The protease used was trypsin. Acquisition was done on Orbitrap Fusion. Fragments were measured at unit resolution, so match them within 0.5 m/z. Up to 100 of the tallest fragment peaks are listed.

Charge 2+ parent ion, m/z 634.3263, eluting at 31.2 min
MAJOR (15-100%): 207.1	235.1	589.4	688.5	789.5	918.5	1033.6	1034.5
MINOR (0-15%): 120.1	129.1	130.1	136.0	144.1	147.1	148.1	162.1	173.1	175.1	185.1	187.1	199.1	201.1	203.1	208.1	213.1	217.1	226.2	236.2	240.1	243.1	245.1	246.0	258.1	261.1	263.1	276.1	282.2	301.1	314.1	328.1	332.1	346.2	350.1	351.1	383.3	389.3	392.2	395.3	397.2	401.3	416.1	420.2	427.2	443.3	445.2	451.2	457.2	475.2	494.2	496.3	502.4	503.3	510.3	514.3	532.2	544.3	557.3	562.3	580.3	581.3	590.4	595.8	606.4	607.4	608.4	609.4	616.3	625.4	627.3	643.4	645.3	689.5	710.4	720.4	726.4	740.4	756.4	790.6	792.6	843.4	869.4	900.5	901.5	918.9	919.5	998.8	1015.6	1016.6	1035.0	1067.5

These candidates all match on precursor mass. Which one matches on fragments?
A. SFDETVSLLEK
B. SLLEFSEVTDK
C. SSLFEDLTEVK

A - SFDETVSLLEK. Ion types: b and y; matched: 13 for A, 6 for B and 6 for C.

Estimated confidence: firm, 99%
Annotation: 120.1 [immonium F]; 129.1 [y(1)-18]; 147.1 [y(1)]; 207.1 [a(2)]; 217.1 [b(2)-18]; 235.1 [b(2)]; 258.1 [y(2)-18]; 276.1 [y(2)]; 350.1 [b(3)]; 351.1 [b(3) 13C]; 389.3 [y(3)]; 451.2 [a(4)]; 502.4 [y(4)]; 503.3 [y(4) 13C]; 562.3 [b(5)-18]; 589.4 [y(5)]; 590.4 [y(5) 13C]; 625.4 [precursor-18(2+)]; 688.5 [y(6)]; 689.5 [y(6) 13C]; 789.5 [y(7)]; 790.6 [y(7) 13C]; 900.5 [y(8)-18]; 918.5 [y(8)]; 1015.6 [y(9)-18]; 1033.6 [y(9)]; 1034.5 [y(9) 13C]